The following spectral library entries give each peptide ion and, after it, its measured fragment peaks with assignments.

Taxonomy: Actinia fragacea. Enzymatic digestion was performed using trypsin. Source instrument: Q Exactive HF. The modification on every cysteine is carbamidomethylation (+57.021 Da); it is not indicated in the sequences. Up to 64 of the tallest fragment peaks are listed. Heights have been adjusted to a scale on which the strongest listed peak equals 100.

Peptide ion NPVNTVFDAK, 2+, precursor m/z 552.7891
101.071 13
102.055 16
110.071 23
120.065 29
120.081 40 imm F
129.102 69 y1-H2O+
130.086 23 y1-NH3+
136.075 49
141.102 15
143.117 11
147.112 50 y1+
159.091 13
169.133 36 internal PV-CO
173.128 17
175.118 20
184.107 17 a2+
185.164 14
195.076 16 b2-NH3+
197.127 26 internal PV
200.139 17 y2-H2O+
201.123 22 y2-NH3+
210.872 12
212.102 23 b2+
215.138 16
217.081 12
218.149 100 y2+
233.148 16
242.113 13
245.076 31
252.133 22
277.117 26
294.143 51 b3-NH3+
311.170 39 b3+
315.165 16 y3-H2O+
331.167 22
333.175 22 y3+
345.165 12
366.686 35
380.682 25
401.706 19
480.243 57 y4+
490.260 16
493.201 13
495.764 12 y9++
504.242 12
506.241 29
547.332 12
548.335 13
564.236 28
579.311 26 y5+
603.343 28
660.414 12
661.418 17
680.359 26 y6+
731.401 23
741.359 16
760.359 26
760.484 15
777.376 17 y7-NH3+
794.400 78 y7+
802.404 13
873.442 46
893.473 24 y8+
931.517 16
ID confidence: confident

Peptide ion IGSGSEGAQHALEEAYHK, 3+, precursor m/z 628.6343
101.071 6 imm Q
110.071 61 imm H
120.080 17
129.102 21 y1-H2O+
130.086 10 y1-NH3+
136.075 17 imm Y
141.102 8
143.117 19 a2+
145.060 12 internal GS
147.112 21 y1+
156.076 14
169.096 8
171.112 46 b2+
175.118 10
186.123 14
187.107 15
214.117 19
231.060 6
244.164 11
258.144 8 b3+
266.160 13 y2-H2O+
270.143 8
284.170 32 y2+
313.185 8
330.127 9 internal EEA
367.170 9
444.170 13
447.232 9 y3+
493.235 18
518.269 12 y4+
543.239 6
549.270 7 y9++
593.324 8
647.310 12 y5+
677.326 26 y12++
714.337 70
732.843 6 y13-H2O++
733.344 6 y13-H2O++ isotope
741.846 13 y13++
776.354 15 y6+
785.365 17 y14++
811.328 7
812.846 9
813.873 21 y15++
821.855 6
848.383 7 y16-H2O++
848.883 10 y16-NH3++
857.390 37 y16++
867.889 6
868.389 8
876.894 34 y17-H2O++
882.361 7
885.900 100 y17++
889.435 21 y7+
927.449 12
943.485 7
960.474 22 y8+
987.538 6
1071.496 7
1088.583 8
1097.529 22 y9+
1225.589 6 y10+
1430.610 6
1487.630 10
ID confidence: confident

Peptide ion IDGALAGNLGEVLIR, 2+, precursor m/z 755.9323
110.071 10
120.081 27
129.102 12
136.075 34
147.112 5
156.076 6
157.096 6
159.091 7
173.055 5 internal DG
175.118 18 y1+
183.112 6
185.092 10
185.128 7 internal AL
187.107 5
187.143 7
197.128 6
201.123 16 a2+
210.823 18
227.102 10
229.117 15 b2+
230.076 8
242.149 12 internal GAL
244.092 36 internal DGA
246.131 7
263.139 5
277.117 6
286.138 35 b3+
287.134 5
288.203 5 y2+
311.171 9
313.185 5 internal GALA
315.128 5
329.181 20 a4+
348.155 17
357.175 49 b4+
374.170 12
375.173 13
400.215 6
425.237 5
428.213 15
438.970 5
439.228 14
442.266 5
447.222 8
488.254 6
494.243 6
495.249 9
500.355 7 y4+
523.242 15
589.298 6
608.331 11
636.329 8
672.338 5
686.415 25 y6+
799.498 14 y7+
849.478 9
913.539 12 y8+
970.563 95 y9+
1041.600 100 y10+
1062.579 5
1063.576 9
1064.566 6
1154.684 37 y11+
1282.740 7 y13+
ID confidence: confident

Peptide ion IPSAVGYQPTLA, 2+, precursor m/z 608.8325
101.071 30 imm Q
102.055 7
110.071 11
120.080 22
129.065 7
129.102 13
130.086 6
136.075 30 imm Y
143.117 11
147.112 15
159.091 10
171.112 28
173.128 20
175.118 8
181.096 49
183.148 8 a2+
186.123 14
187.107 7
187.143 100
197.127 6
199.107 23
201.123 16
203.138 34 y2+
211.143 10 b2+
214.118 9
215.138 32
228.134 7 internal AVG
251.101 11
256.128 10 internal PSA
260.196 9
292.128 10
294.180 11 internal PTL-H2O
312.190 7 internal PTL
327.201 9
349.149 12 internal GYQ
355.196 21 internal PSAV
369.212 9 b4+
383.228 9 y4-H2O+
401.237 22 y4+
408.714 7
440.284 9 a5+
468.279 21 b5+
484.761 9
488.305 8
525.301 24 b6+
575.281 15 internal PSAVGY
602.339 14
630.267 8
660.370 11 a7+
672.425 12
688.363 32 b7+
703.337 26
705.391 24
715.420 9
798.410 7 b8-H2O+
801.471 7
802.455 21
816.420 74 b8+
888.500 17
941.546 7
985.515 9
996.509 23 b10-H2O+
1002.542 39
1017.543 20
ID confidence: confident